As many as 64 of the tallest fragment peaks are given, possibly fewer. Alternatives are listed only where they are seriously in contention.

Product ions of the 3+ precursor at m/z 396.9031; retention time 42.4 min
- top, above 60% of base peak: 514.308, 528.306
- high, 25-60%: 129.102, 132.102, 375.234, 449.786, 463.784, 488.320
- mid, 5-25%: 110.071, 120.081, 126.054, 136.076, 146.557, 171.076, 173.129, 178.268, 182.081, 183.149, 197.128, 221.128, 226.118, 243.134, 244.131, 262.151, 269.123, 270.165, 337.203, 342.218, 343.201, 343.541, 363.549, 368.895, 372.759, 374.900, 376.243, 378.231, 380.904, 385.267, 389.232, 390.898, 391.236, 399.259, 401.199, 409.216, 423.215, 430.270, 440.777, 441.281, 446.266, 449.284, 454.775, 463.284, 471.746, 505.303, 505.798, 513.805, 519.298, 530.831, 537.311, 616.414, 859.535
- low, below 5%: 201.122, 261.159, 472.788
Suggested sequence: ESIDKKISRL
Probability: 0.99
Elemental formula: C51H93N15O17
Error: +0.1 ppm
Intensity explained: 19%
Bond coverage: 6 of 9
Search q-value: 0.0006
Protein's organism: Homo sapiens
Fragment matches: 132.102 [y1], 372.759 [y6++], 375.234 [y3], 390.898 [precursor-H2O+++], 391.236 [precursor-H2O+++ M+1], 430.270 [y7++], 488.320 [y4], 616.414 [y5], 859.535 [y7]

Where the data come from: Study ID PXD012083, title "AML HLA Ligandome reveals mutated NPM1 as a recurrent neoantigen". The origin of the sample is Homo sapiens. Sample details: clinical group: acute myeloid leukemia; extract: HLA-bound peptides (immunoprecipitation). Protease treatment was omitted before the peptides were measured. Precursors were fragmented using HCD.